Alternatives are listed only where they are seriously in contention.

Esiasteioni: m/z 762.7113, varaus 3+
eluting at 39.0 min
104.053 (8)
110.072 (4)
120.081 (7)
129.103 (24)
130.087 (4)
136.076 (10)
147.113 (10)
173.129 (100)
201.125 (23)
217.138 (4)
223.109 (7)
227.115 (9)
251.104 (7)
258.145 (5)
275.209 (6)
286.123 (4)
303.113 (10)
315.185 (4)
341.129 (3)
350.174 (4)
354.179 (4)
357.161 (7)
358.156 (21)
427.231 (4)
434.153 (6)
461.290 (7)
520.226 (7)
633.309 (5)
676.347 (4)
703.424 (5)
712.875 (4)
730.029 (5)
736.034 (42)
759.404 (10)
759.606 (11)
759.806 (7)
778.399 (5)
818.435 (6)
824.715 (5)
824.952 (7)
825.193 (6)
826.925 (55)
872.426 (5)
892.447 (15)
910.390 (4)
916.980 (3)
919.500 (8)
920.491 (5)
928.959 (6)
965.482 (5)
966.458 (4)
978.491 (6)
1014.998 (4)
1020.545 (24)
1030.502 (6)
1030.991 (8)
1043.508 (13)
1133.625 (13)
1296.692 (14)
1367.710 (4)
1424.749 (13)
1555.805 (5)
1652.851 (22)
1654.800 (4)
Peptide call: SLGGGM[Oxidation]M[Oxidation]PVGAYITTDEIWKK
Estimated confidence: 99%
PTMs: oxidation on M6 and oxidation on M7
Molecular formula: C101H160N24O32S2
Precursor mass error: +2.1 ppm
Bonds covered: 13 of 20
Observed mass: 2285.112 Da
Matched peaks:
104.053 (8) = M immonium
110.072 (4) = ?
120.081 (7) = ?
129.103 (24) = y1-H2O
130.087 (4) = y1-NH3
136.076 (10) = Y immonium
147.113 (10) = y1
173.129 (100) = a2
201.125 (23) = b2
217.138 (4) = ?
223.109 (7) = ?
227.115 (9) = ?
251.104 (7) = ?
258.145 (5) = b3
275.209 (6) = y2
286.123 (4) = ?
303.113 (10) = ?
315.185 (4) = int WK
341.129 (3) = ?
350.174 (4) = ?
354.179 (4) = b5-H2O
357.161 (7) = ?
358.156 (21) = ?
427.231 (4) = ?
434.153 (6) = ?
461.290 (7) = y3
520.226 (7) = ?
633.309 (5) = ?
676.347 (4) = ?
703.424 (5) = y5
712.875 (4) = y12++
730.029 (5) = ?
736.034 (42) = ?
759.404 (10) = ?
759.606 (11) = ?
759.806 (7) = ?
778.399 (5) = ?
818.435 (6) = y6
824.715 (5) = ?
824.952 (7) = ?
825.193 (6) = ?
826.925 (55) = ?
872.426 (5) = ?
892.447 (15) = ?
910.390 (4) = ?
916.980 (3) = ?
919.500 (8) = y7
920.491 (5) = ?
928.959 (6) = ?
965.482 (5) = ?
966.458 (4) = ?
978.491 (6) = ?
1014.998 (4) = y18++
1020.545 (24) = y8
1030.502 (6) = ?
1030.991 (8) = ?
1043.508 (13) = y19++
1133.625 (13) = y9
1296.692 (14) = y10
1367.710 (4) = y11
1424.749 (13) = y12
1555.805 (5) = ?
1652.851 (22) = ?
1654.800 (4) = ?

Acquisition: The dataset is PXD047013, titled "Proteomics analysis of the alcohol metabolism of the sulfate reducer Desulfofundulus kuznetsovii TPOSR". Species of origin: Desulfofundulus sp. TPOSR. Cell pellets sonicated in Tris-HCl, reduced (DTT), denatured (urea), alkylated (acrylamide), protein aggregation capture on magnetic beads, trypsin digestion, C8 cleanup; nanoLC C18 50 min gradient, Orbitrap Exploris 480 MS/MS, label-free quantification. Conditions of this sample: strain: TPOSR (DSM 110707); genome: GCF_011393055.1; material: cells; treatment: lactate (20 mM) as electron donor; time: mid-exponential phase. The peptides come from proteins digested with trypsin. MS/MS on Orbitrap Exploris 480, fragmentation by HCD.